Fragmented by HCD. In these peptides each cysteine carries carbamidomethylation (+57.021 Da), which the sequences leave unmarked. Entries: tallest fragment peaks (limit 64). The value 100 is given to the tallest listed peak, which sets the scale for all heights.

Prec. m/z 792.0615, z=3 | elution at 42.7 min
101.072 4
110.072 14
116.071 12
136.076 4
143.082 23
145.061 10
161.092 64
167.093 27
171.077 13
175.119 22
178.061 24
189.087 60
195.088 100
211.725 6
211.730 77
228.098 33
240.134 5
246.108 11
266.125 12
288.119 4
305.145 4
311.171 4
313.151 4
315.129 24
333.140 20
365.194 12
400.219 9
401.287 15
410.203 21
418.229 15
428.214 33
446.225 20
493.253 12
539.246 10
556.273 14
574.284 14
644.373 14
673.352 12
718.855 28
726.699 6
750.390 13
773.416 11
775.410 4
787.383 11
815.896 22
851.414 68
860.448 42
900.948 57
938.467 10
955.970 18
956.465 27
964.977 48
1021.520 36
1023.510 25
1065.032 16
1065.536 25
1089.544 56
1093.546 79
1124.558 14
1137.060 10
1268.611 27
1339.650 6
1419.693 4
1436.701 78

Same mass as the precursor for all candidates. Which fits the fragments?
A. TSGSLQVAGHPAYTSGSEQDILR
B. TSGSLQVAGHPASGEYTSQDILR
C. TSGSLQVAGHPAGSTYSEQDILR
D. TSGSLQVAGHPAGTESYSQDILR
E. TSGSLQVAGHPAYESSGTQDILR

TSGSLQVAGHPAGSTYSEQDILR, listed as C. Matching the b and y ions to the spectrum gives 25 for A, 24 for B, 27 for C, 23 for D and 23 for E.

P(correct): 99%
Annotation: imm. Q at 101.07 | imm. H at 110.07 | imm. Y at 136.08 | int(SG) at 145.06 | a2 at 161.09 | int(GH-CO) at 167.09 | b2-H2O at 171.08 | y1 at 175.12 | b2 at 189.09 | int(GH) at 195.09 | b3-H2O at 228.10 | b3 at 246.11 | int(AGH) at 266.13 | a4 at 305.15 | int(PAGS) at 313.15 | b4-H2O at 315.13 | b4 at 333.14 | int(VAGH) at 365.19 | y3 at 401.29 | a5 at 418.23 | b5-H2O at 428.21 | b5 at 446.23 | b6-H2O at 556.27 | b6 at 574.28 | y5 at 644.37 | b7 at 673.35 | y13^2 at 718.86 | y6 at 773.42 | y14^2 at 787.38 | y15^2 at 815.90 | y16^2 at 851.41 | y7 at 860.45 | y17^2 at 900.95 | b10 at 938.47 | y18-H2O^2 at 955.97 | y18-NH3^2 at 956.47 | y18^2 at 964.98 | y19^2 at 1021.52 | y8 at 1023.51 | y20^2 at 1065.03 | y20^2 iso1 at 1065.54 | y21^2 at 1093.55 | y9 at 1124.56 | y22^2 at 1137.06 | y11 at 1268.61 | y12 at 1339.65 | y13 at 1436.70